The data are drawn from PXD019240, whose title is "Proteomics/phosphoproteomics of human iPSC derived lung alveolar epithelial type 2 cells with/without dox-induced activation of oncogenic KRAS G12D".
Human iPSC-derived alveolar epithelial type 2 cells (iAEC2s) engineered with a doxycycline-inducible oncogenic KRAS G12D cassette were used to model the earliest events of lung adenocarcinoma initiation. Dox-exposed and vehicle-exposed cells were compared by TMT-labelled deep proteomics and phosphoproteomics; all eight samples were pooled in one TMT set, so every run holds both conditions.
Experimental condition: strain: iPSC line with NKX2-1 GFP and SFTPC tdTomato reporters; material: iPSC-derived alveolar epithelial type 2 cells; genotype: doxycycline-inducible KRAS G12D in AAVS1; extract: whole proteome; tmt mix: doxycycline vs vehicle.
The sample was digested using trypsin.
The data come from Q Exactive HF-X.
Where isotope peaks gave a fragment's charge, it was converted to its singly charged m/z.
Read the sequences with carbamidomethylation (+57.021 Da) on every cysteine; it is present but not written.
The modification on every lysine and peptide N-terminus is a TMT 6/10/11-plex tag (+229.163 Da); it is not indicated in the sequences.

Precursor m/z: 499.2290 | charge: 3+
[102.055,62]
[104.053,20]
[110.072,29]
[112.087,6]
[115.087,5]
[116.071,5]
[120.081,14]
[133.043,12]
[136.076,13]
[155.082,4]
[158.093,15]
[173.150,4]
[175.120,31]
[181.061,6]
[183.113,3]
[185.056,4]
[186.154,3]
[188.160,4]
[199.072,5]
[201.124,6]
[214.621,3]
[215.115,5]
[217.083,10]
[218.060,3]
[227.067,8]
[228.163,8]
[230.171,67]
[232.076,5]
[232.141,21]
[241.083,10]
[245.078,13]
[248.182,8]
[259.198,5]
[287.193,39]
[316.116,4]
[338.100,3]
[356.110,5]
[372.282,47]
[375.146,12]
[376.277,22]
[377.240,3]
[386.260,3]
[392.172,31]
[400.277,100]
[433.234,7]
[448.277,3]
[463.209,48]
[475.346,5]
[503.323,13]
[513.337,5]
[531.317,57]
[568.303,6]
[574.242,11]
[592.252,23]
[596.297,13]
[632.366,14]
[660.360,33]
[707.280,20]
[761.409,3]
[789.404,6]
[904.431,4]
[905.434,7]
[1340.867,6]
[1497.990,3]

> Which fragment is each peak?
y1 +R at 175.120 | y2 +G at 232.141 | y3 +C at 392.172 | y4 +A at 463.209 | y5 +E at 592.252 | y6 +D at 707.280 | b1 +G at 287.193 | b2 +I at 400.277 | b3 +M at 531.317 | b4 +E at 660.360 | b5 +E at 789.404 | b6 +D at 904.431 | y1-NH3 at 158.093 | y2-NH3 at 215.115 | y3-NH3 at 375.146 | y5-H2O at 574.242 | a1 at 259.198 | a2 at 372.282 | a3 at 503.323 | a4 at 632.366 | a5 at 761.409 | ED-CO internal at 217.083 | CG internal at 218.060 | ED-H2O internal at 227.067 | AC internal at 232.076 | ED internal at 245.078 | DEA internal at 316.116 | E immonium at 102.055 | M immonium at 104.053 | R-NH3 immonium at 112.087 | C(cam) immonium at 133.043 | whole tag at 230.171

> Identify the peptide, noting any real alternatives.
GIMEEDEACGR, probability 99%

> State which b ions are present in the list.
b1, b2, b3, b4, b5 and b6.

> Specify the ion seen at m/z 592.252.
Ion y5 is the peak at m/z 592.252: the last 5 residues (EACGR), charge 1+.

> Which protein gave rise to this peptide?
Junction plakoglobin (JUP, P14923), residues 41 to 51.